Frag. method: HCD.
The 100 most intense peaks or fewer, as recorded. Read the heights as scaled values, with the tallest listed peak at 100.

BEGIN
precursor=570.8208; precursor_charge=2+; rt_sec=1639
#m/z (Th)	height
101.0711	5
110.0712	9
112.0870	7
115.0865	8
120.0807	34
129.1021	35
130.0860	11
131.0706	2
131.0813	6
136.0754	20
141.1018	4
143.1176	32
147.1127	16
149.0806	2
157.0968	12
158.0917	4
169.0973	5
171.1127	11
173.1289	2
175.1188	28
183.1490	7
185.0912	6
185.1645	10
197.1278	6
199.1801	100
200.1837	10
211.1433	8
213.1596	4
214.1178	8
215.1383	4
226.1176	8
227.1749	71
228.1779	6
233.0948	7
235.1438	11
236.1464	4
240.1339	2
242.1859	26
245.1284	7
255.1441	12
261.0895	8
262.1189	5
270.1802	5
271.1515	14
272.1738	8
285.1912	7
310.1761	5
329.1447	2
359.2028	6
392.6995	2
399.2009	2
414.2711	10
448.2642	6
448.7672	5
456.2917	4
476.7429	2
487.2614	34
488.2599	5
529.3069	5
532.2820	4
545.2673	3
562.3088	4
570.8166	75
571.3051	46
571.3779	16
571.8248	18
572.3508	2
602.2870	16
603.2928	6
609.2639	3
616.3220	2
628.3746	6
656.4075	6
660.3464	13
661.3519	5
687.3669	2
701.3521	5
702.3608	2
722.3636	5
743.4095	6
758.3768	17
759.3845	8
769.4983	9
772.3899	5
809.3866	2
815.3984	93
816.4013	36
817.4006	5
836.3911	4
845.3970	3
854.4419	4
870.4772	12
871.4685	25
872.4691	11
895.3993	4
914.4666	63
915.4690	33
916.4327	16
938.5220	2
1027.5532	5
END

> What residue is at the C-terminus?
Arginine [R].

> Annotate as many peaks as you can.
175.12: y(1) +R, 272.17: y(2) +P, 359.20: y(3) +S, 487.26: y(4) +Q, 602.29: y(5) +D, 701.35: y(6) +V, 758.38: y(7) +G, 815.40: y(8) +G, 914.47: y(9) +V, 1027.55: y(10) +L, 227.17: b(2) +LL, 158.09: y(1)-17, 255.14: y(2)-17, 399.20: y(8)-18^2+, 199.18: a(2), 562.31: prec-17^2+, 570.82: prec^2+, 129.10: int. VG-28, 157.10: int. VG, 185.09: int. SP, 185.16: int. LV-28, 213.16: int. LV, 214.12: int. VGG, 270.18: int. LVG, 329.14: int. GGVD, 101.07: immonium Q, 112.09: immonium R-17, 200.18: a(2) isotope, 228.18: b(2) isotope, 488.26: y(4) isotope, 603.29: y(5) isotope, 702.36: y(6) isotope, 759.38: y(7) isotope, 816.40: y(8) isotope, 817.40: y(8) 2nd isotope, 915.47: y(9) isotope

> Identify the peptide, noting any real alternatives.
LLVGGVDQSPR 0.99

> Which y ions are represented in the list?
y1, y2, y3, y4, y5, y6, y7, y8, y9 and y10.

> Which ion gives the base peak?
Peak at m/z 199.1801, assigned a(2): the first 2 residues (LL), charge 1+, minus CO.